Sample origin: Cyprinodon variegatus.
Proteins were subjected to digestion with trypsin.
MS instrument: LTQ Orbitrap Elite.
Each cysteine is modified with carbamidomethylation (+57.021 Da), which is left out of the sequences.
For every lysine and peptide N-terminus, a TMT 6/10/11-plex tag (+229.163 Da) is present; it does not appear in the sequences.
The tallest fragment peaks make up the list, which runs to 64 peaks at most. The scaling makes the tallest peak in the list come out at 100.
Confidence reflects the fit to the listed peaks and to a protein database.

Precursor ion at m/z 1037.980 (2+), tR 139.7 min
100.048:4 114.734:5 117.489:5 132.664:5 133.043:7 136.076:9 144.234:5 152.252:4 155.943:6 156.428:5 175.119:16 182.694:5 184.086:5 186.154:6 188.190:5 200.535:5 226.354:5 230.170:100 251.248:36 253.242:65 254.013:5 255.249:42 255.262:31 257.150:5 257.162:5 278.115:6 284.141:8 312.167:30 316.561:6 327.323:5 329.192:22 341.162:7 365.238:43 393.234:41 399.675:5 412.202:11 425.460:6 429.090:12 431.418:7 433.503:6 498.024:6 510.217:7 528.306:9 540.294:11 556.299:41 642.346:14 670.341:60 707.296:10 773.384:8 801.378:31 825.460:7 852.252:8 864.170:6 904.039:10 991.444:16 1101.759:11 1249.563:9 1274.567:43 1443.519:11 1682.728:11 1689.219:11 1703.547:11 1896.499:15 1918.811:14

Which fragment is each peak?
y1 +R = 175.119; y3 +PG = 329.192; y6 +SMC = 707.296; y10 = 991.444; y12 +PW = 1274.567; y15 +YNM = 1682.728; b1 +Y = 393.234; b2 +Y = 556.299; b3 +N = 670.341; b4 +M = 801.378; y3-NH3 = 312.167; a1 = 365.238; a2 = 528.306; a3 = 642.346; a4 = 773.384; YN internal = 278.115; PW internal = 284.141; PWG internal = 341.162; Imm-C(cam) = 133.043; Imm-Y = 136.076; intact tag = 230.170

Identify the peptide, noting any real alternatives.
YYNMPWGAGVSMCPGR
P(correct): 99%

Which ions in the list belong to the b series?
b1, b2, b3 and b4.